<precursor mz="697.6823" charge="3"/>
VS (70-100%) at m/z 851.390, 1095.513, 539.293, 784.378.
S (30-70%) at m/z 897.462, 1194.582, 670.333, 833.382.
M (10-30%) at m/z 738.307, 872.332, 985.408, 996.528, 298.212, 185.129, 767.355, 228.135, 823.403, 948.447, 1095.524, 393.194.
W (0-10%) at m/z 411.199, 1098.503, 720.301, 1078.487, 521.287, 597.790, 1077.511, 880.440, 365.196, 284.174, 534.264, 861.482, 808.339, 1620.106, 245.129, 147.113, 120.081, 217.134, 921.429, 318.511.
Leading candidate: ENLEHDLPFVLNMPTGHK, high
Theoretical neutral mass: 2090.0255 Da
Precursor mass error: -0.2 ppm
Share of listed intensity explained: 81%
Bonds covered: 10 of 17
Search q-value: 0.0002
Protein: UBX domain-containing protein 6 isoform X1 (LOC113499144, A0A7E5W434)
Protein's organism: Trichoplusia ni
Observed mass: 2090.025 Da
Residues the ladder does not order: E1-D6, P14-G16
Peak labels: imm. F = 120.081, y1 = 147.113, internal PF-28 = 217.134, internal NL = 228.135, internal PF = 245.129, y2 = 284.174, y5-18 = 521.287, y5 = 539.293, b10^2+ = 597.790, y6 = 670.333, b6-18 = 720.301, b6 = 738.307, y7-17 = 767.355, y7 = 784.378, b7-18 = 833.382, b7 = 851.390, y8-17 = 880.440, y8 = 897.462, b8 = 948.447, y9 = 996.528, b9-18 = 1077.511, b9-17 = 1078.487, b9 = 1095.513, b10 = 1194.582

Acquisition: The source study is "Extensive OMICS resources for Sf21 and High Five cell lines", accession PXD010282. The study covers Spodoptera frugiperda and Trichoplusia ni. The sample: strain: High Five; material: cells; extract: tryptic peptides, high pH reversed-phase prefractionated; method: MaxQuant Andromeda peak list, HCD FTMS. For digestion, trypsin was used. The software merged each recognised isotope cluster into one peak at charge 1.